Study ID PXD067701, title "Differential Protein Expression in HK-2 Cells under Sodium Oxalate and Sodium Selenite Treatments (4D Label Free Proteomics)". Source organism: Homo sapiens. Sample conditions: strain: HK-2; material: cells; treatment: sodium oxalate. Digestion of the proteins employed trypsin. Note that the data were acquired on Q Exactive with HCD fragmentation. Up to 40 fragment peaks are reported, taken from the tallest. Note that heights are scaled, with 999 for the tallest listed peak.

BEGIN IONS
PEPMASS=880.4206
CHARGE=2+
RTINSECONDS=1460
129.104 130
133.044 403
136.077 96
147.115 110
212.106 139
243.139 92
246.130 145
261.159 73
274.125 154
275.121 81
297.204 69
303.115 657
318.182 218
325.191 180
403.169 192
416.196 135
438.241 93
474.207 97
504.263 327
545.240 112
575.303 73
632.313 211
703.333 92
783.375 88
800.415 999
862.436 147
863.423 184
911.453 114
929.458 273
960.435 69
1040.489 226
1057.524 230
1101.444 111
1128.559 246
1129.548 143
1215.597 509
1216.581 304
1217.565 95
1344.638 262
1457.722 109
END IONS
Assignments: y1-H2O (129.104) | imm C(cam) (133.044) | y1 (147.115) | internal LE (243.139) | internal C[+57.0215]L-CO (246.130) | y2 (261.159) | internal C[+57.0215]L (274.125) | a3 (275.121) | b3 (303.115) | y3 (318.182) | internal C[+57.0215]LE (403.169) | b4 (416.196) | internal AC[+57.0215]LE (474.207) | y4 (504.263) | b5 (545.240) | y5 (575.303) | y6 (632.313) | y8-NH3 (783.375) | y8 (800.415) | y9-H2O (911.453) | y9 (929.458) | b9 (960.435) | y10-NH3 (1040.489) | y10 (1057.524) | y11 (1128.559) | y12 (1215.597) | y13 (1344.638) | y14 (1457.722)
Best hit: AAC[+57.0215]LESAQEPAGAWGNK
Probability correct: 99%
Modified residues: carbamidomethylation on C3 | Molecular formula: C74H114N22O26S | Mass error: +15.4 ppm | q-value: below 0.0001 | Observed mass: 1758.827 Da | Order taken from the database: A1-C3, P10-A11